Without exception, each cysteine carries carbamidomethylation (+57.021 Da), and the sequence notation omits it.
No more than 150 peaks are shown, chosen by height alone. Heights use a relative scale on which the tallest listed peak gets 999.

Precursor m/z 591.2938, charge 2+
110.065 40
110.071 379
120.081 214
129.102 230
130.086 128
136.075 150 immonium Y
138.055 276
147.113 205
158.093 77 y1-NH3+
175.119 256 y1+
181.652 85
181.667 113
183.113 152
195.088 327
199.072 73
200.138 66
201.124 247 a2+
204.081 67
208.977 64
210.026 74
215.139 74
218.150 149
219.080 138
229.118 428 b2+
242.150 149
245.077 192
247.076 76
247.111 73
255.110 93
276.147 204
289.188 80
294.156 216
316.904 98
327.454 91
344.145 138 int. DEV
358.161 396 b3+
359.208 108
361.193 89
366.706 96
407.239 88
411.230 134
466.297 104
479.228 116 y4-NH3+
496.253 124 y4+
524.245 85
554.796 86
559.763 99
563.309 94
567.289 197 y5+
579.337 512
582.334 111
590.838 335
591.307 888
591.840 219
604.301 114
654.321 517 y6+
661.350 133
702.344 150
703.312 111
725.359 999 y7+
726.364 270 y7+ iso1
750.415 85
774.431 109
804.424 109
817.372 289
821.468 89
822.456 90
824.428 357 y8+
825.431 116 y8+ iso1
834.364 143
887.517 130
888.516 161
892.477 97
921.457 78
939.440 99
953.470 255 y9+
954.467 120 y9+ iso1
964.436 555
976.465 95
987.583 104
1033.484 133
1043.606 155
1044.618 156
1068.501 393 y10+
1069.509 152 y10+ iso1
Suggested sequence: IDEVASATGYR
Probability correct: 0.99
PTMs: none | Formula: C50H80N14O19 | Calculated monoisotopic mass: 1180.5724 Da | Mass error: +0.5 ppm | Bonds covered: 8 of 10 | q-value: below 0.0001 | Species: Mycobacterium tuberculosis | Precursor neutral mass: 1180.573 Da

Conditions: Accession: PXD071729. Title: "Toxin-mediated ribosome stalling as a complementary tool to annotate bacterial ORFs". Sample species: Mycobacterium tuberculosis H37Rv. The protease here was trypsin. Which instrument? Orbitrap Eclipse.